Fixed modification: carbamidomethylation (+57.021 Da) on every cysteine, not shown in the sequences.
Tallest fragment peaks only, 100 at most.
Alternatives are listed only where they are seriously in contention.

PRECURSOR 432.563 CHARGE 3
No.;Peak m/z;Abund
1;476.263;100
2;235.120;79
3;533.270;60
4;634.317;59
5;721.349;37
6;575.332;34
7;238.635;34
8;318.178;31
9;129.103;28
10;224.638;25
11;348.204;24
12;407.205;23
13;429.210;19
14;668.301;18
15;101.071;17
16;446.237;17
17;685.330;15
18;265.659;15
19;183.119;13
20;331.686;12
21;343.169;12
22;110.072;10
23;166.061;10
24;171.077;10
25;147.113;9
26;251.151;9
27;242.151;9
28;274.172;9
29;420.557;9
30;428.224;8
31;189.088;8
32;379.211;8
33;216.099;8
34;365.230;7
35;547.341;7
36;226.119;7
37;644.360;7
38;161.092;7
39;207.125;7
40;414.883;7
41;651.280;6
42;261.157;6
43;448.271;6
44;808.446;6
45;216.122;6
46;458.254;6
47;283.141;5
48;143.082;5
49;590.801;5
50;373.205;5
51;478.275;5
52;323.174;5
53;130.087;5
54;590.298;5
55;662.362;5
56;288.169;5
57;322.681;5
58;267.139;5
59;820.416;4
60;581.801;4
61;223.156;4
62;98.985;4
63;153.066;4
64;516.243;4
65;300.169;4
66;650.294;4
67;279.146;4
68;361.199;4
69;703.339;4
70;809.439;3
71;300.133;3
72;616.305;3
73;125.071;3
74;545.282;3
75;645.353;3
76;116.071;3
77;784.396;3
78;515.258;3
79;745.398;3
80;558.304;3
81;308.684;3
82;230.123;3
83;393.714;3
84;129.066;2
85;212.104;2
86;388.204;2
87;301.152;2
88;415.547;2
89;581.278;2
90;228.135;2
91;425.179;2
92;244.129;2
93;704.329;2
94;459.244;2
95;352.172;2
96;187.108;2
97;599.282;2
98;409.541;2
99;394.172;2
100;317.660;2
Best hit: PHIQVSTSQGNK
Estimated probability: 99%
PTMs: none | Elemental formula: C54H90N18O19 | Intensity explained: 73% | Bond coverage: 10 of 11 | Protein: Endoplasmic reticulum chaperone BIP (NEZAVI_LOCUS11032, A0A9P0HHD9) | Species: Nezara viridula | Neutral mass: 1294.667 Da | Stretches of unproven order: P1-H2
Peaks accounted for:
y1: 147.113
y2: 261.157
y3: 318.178
y4: 446.237
y5: 533.270
y5^2: 267.139
y6: 634.317
y6^2: 317.660
y7: 721.349
y8: 820.416
b2: 235.120
b3: 348.204
b4: 476.263
b4^2: 238.635
b5: 575.332
b5^2: 288.169
b6: 662.362
b6^2: 331.686
y1-18: 129.103
y1-17: 130.087
y2-17: 244.129
y3-18: 300.169
y3-17: 301.152
y4-18: 428.224
y4-17: 429.210
y5-18: 515.258
y5-17: 516.243
y6-18: 616.305
y7-18: 703.339
y7-17: 704.329
y7-18^2: 352.172
b4-18: 458.254
b4-17^2: 230.123
b5-17: 558.304
b6-18^2: 322.681
b6-17^2: 323.174
b7-18: 745.398
b7-18^2: 373.205
a2: 207.125
a4: 448.271
a5: 547.341
ST-28 internal: 161.092
ST-18 internal: 171.077
VS internal: 187.108
ST internal: 189.088
SQ internal: 216.099
HI-28 internal: 223.156
QV internal: 228.135
IQ internal: 242.151
HI internal: 251.151
QGN internal: 300.133
HIQ internal: 379.211
HIQV internal: 478.275
Imm-Q: 101.071
Imm-H: 110.072

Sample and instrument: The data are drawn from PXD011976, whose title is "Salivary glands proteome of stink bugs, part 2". The sample was prepared from Nezara viridula. Recorded for this sample: material: salivary glands; sex and stage: mature female; extract: soluble protein extract, trypsin digest. The sample was digested using trypsin. Source instrument: Q Exactive Plus.